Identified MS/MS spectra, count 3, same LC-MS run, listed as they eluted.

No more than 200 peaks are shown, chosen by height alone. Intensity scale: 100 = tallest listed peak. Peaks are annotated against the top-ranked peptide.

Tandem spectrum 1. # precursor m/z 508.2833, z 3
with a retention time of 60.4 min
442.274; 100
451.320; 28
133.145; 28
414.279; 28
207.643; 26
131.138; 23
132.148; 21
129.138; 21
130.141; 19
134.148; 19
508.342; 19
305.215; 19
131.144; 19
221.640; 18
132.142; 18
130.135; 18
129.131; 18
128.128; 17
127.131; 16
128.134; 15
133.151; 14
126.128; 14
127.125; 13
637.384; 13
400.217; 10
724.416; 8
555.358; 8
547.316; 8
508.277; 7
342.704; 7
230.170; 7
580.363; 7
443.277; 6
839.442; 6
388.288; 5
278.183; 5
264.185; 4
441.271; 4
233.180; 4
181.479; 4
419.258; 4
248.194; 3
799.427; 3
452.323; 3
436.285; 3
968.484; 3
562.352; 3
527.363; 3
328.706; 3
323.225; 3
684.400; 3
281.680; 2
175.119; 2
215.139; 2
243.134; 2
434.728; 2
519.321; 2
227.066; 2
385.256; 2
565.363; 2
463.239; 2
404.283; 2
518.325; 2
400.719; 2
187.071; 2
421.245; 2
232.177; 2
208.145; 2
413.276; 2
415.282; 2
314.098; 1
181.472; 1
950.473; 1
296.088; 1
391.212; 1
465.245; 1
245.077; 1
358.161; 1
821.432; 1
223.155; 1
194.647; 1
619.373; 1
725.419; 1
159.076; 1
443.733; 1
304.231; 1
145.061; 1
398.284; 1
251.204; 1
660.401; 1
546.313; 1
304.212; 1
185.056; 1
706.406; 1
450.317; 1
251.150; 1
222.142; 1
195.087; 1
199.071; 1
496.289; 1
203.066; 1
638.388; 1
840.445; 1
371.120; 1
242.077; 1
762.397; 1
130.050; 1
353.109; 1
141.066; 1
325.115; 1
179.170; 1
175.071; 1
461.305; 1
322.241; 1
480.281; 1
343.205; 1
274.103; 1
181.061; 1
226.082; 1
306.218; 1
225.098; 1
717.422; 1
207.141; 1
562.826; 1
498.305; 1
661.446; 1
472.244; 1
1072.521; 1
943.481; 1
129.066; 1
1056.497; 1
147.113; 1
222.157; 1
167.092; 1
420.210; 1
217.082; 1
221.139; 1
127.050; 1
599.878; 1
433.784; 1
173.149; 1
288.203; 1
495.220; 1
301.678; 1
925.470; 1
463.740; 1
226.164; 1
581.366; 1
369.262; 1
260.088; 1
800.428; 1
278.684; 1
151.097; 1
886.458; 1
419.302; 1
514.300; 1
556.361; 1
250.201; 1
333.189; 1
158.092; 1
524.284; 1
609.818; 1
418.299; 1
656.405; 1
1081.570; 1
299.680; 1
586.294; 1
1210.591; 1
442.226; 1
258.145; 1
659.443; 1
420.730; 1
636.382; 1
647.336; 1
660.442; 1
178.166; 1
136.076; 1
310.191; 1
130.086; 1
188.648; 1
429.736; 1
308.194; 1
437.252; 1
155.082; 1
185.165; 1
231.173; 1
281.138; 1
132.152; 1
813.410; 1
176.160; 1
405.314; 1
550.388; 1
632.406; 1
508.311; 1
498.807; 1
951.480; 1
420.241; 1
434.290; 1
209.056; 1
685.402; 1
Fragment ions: 451.320 y1 +K(tmtpro), 226.164 y1^2, 580.363 y2 +E, 637.384 y3 +G, 724.416 y4 +S, 839.442 y5 +D, 968.484 y6 +E, 1081.570 y7 +I, 442.274 b1 +(tmtpro)-H, 221.640 b1^2, 555.358 b2 +I, 278.183 b2^2, 684.400 b3 +E, 342.704 b3^2, 799.427 b4 +D, 400.217 b4^2, 886.458 b5 +S, 443.733 b5^2, 943.481 b6 +G, 472.244 b6^2, 1072.521 b7 +E, 562.352 y2-H2O, 281.680 y2-H2O^2, 619.373 y3-H2O, 310.191 y3-H2O^2, 706.406 y4-H2O, 821.432 y5-H2O, 950.473 y6-H2O, 391.212 b4-H2O^2, 434.728 b5-H2O^2, 925.470 b6-H2O, 463.239 b6-H2O^2, 414.279 a1, 527.363 a2, 656.405 a3, 127.050 int. SG-H2O, 145.061 int. SG, 159.076 int. GE-CO, 175.071 int. DS-CO, 185.056 int. DS-H2O, 187.071 int. GE, 203.066 int. DS, 215.139 int. IE-CO, 217.082 int. ED-CO, 227.066 int. ED-H2O, 242.077 int. DSG-H2O, 243.134 int. IE, 245.077 int. ED, 260.088 int. DSG, 274.103 int. SGE, 358.161 int. IED, 305.215 whole tag, 126.128 reporter, 127.125 reporter, 127.131 reporter, 128.128 reporter, 128.134 reporter, 129.131 reporter, 129.138 reporter, 130.135 reporter, 130.141 reporter, 131.138 reporter, 131.144 reporter, 132.142 reporter, 132.148 reporter, 132.152 reporter, 133.145 reporter, 133.151 reporter, 134.148 reporter, 222.142 b1^2 M+1, 278.684 b2^2 M+1, 306.218 whole tag M+1, 343.205 b3^2 M+1, 400.719 b4^2 M+1, 415.282 a1 M+1, 443.277 b1 M+1, 452.323 y1 M+1, 463.740 b6-H2O^2 M+1, 556.361 b2 M+1, 581.366 y2 M+1, 638.388 y3 M+1, 685.402 b3 M+1, 725.419 y4 M+1, 800.428 b4 M+1, 840.445 y5 M+1, 951.480 y6-H2O M+1
Candidate: (tmtpro)-HIEDSGEK(tmtpro)
Probability: 99%
Elemental formula: C53[13C]14H109N13[15N]4O22; Monoisotopic mass: 1521.8284 Da; Error: -0.2 ppm; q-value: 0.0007; From protein: Secretogranin-1 (Chgb, P16014); Position in protein: 186-193; Neutral mass: 1521.828 Da

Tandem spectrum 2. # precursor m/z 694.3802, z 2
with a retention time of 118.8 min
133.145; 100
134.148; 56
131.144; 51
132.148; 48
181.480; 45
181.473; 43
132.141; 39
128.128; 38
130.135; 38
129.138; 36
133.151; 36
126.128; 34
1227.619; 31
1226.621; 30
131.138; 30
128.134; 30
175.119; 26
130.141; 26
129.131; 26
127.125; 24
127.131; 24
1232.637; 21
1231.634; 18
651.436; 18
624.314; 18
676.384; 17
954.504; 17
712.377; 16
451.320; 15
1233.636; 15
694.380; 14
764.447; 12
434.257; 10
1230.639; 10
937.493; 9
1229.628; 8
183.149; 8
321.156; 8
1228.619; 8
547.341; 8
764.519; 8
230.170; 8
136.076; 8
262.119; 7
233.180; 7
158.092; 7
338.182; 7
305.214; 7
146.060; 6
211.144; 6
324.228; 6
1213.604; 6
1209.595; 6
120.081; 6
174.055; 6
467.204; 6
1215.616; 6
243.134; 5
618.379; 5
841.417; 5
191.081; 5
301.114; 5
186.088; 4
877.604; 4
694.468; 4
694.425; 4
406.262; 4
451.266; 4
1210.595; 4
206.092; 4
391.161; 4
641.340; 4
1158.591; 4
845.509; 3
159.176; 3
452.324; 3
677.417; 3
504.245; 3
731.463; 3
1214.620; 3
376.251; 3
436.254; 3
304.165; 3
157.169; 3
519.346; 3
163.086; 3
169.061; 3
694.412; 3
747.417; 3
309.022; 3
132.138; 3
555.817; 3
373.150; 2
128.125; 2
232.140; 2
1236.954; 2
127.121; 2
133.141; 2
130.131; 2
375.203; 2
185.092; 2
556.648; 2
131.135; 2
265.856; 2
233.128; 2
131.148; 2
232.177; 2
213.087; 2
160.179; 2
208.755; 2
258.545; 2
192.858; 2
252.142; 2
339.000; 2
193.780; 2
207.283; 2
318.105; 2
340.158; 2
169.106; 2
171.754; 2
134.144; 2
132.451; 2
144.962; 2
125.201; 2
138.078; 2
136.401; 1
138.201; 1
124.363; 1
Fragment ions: 175.119 y1 +R, 338.182 y2 +Y, 451.266 y3 +I, 641.340 y4 +W(kyn), 712.377 y5 +A, 841.417 y6 +E, 954.504 y7 +I, 434.257 b1 +(tmtpro)-E, 547.341 b2 +I, 676.384 b3 +E, 747.417 b4 +A, 937.493 b5 +W(kyn), 158.092 y1-NH3, 321.156 y2-NH3, 624.314 y4-NH3, 406.262 a1, 519.346 a2, 694.380 precursor^2, 373.150 int. EAW(kyn)-H2O, 375.203 int. AW(kyn)I, 391.161 int. EAW(kyn), 504.245 int. IEAW(kyn), 136.076 imm(Y), 305.214 whole tag, 126.128 reporter, 127.121 reporter, 127.125 reporter, 127.131 reporter, 128.125 reporter, 128.128 reporter, 128.134 reporter, 129.131 reporter, 129.138 reporter, 130.131 reporter, 130.135 reporter, 130.141 reporter, 131.135 reporter, 131.138 reporter, 131.144 reporter, 131.148 reporter, 132.138 reporter, 132.141 reporter, 132.148 reporter, 133.141 reporter, 133.145 reporter, 133.151 reporter, 134.144 reporter, 134.148 reporter
Candidate: (tmtpro)-EIEAW(kyn)IYR
Probability: 90%
Elemental formula: C58[13C]7H99N13[15N]2O18; Monoisotopic mass: 1386.7468 Da; Error: -0.7 ppm; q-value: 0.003; Neutral mass: 1386.746 Da

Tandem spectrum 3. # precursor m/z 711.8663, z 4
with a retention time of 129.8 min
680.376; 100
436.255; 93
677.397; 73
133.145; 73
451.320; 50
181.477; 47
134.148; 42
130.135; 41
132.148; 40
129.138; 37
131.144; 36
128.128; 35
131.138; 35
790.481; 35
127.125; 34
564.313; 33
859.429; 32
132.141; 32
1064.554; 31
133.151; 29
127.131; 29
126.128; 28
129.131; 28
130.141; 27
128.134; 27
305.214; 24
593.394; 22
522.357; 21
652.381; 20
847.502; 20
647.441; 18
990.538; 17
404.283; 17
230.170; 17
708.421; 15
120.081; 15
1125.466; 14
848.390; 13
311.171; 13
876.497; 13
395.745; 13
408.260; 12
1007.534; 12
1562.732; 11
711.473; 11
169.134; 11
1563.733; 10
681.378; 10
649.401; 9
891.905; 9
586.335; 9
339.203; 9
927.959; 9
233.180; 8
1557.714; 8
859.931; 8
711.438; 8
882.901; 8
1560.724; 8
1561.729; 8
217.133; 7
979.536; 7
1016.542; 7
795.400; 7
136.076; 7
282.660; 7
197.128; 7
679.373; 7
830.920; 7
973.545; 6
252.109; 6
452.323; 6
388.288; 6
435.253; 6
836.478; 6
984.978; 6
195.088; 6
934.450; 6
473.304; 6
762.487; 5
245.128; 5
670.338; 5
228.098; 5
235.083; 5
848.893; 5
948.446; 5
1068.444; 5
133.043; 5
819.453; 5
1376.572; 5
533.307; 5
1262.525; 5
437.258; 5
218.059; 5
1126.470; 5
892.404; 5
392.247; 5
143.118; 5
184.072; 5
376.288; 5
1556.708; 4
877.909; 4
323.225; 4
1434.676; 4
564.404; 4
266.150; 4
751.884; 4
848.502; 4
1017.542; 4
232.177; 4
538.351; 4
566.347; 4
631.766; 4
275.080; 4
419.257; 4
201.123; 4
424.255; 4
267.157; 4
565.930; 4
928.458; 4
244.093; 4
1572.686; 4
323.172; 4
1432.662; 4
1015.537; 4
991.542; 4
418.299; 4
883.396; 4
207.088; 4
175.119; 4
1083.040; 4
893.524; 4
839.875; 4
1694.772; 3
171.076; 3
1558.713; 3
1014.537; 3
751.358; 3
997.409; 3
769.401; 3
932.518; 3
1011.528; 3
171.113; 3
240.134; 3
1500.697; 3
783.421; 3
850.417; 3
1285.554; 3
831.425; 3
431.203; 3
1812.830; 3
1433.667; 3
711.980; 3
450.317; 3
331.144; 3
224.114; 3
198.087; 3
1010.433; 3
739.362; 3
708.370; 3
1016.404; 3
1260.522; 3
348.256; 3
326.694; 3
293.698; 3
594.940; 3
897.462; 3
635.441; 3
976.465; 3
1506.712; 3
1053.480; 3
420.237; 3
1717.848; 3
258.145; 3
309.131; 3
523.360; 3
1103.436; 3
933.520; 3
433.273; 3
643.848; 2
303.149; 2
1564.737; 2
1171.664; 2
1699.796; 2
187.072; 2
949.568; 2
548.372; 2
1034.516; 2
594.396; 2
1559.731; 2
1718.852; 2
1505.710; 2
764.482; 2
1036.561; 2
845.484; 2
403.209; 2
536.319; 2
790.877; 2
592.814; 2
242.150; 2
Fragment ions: 451.320 y1 +K(tmtpro), 522.357 y2 +A, 593.394 y3 +A, 708.421 y4 +D, 836.478 y5 +Q, 949.568 y6 +L, 708.370 y10^2, 751.884 y11^2 +S, 795.400 y12^2 +S, 830.920 y13^2 +A, 1717.848 y14 +G, 859.429 y14^2, 927.959 y15^2 +H, 984.978 y16^2 +N, 1034.516 y17^2 +V, 1083.040 y18^2 +P, 436.255 b1 +(tmtpro)-M, 533.307 b2 +P, 680.376 b3 +F, 876.497 b5 +PV, 990.538 b6 +N, 592.814 b8^2 +HG, 790.877 b12^2, 848.390 b13^2 +D, 891.905 b14^2 +S, 948.446 b15^2 +L, 819.453 y5-NH3, 850.417 y14-H2O^2, 976.465 y16-NH3^2, 1562.732 b12-H2O, 839.875 b13-NH3^2, 882.901 b14-H2O^2, 408.260 a1, 652.381 a3, 848.502 a5, 169.134 int. PV-CO, 187.072 int. DA, 195.088 int. HG, 197.128 int. PV, 201.123 int. SL, 217.133 int. PF-CO, 224.114 int. NH-CO, 242.150 int. LQ, 244.093 int. QD, 245.128 int. PF, 252.109 int. NH, 309.131 int. NHG, 311.171 int. PVN, 120.081 imm(F), 305.214 whole tag, 126.128 reporter, 127.125 reporter, 127.131 reporter, 128.128 reporter, 128.134 reporter, 129.131 reporter, 129.138 reporter, 130.135 reporter, 130.141 reporter, 131.138 reporter, 131.144 reporter, 132.141 reporter, 132.148 reporter, 133.145 reporter, 133.151 reporter, 134.148 reporter, 437.258 b1 M+1, 452.323 y1 M+1, 523.360 y2 M+1, 594.396 y3 M+1, 681.378 b3 M+1, 831.425 y13^2 M+1, 848.893 b13^2 M+1, 859.931 y14^2 M+1, 883.396 b14-H2O^2 M+1, 892.404 b14^2 M+1, 928.458 y15^2 M+1, 991.542 b6 M+1, 1563.733 b12-H2O M+1, 1564.737 b12-H2O M+2, 1718.852 y14 M+1
Candidate: (tmtpro)-MPFPVNHGASSEDSLLQDAAK(tmtpro) with a sodium ion in place of a proton (+21.982 Da); the site is not settled
Probability: 90%
From protein: Ubiquitin carboxyl-terminal hydrolase isozyme L1 (Uchl1, Q9R0P9); Position in protein: 179-199; Neutral mass: 2843.436 Da

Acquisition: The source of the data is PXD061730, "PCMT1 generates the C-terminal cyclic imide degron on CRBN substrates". Species listed for the study: Homo sapiens and Mus musculus. Experimental condition: run type: fraction series; material: hippocampus; tmt channels: wild type and Crbn knockout mice (4 each); fraction: 10. Peptides were produced with trypsin as the protease. MS/MS on Orbitrap Eclipse, fragmentation by HCD.